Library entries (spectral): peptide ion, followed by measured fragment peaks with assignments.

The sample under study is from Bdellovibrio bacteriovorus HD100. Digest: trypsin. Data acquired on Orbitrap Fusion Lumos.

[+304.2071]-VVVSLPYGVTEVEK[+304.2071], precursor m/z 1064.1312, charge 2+
1733.700 ... 7
1480.171 ... 7
1424.314 ... 7
1325.717 ... 28 y9
1236.155 ... 7
1047.524 ... 10
1046.530 ... 7
999.569 ... 8
909.522 ... 11 y5
899.493 ... 25
802.536 ... 26 b5
784.524 ... 15 b5-H2O
745.297 ... 9
689.449 ... 32 b4
679.431 ... 12 y3
671.442 ... 8 b4-H2O
655.207 ... 7
602.419 ... 20 b3
580.361 ... 9 y2
525.234 ... 6
503.351 ... 26 b2
451.321 ... 15 y1
440.234 ... 14
404.283 ... 21 b1
388.289 ... 6
376.288 ... 9 a1
331.218 ... 6
257.896 ... 7
247.782 ... 6
230.357 ... 6
226.843 ... 9
226.830 ... 100
226.812 ... 77
226.799 ... 11
117.953 ... 6
Assignment confidence: secure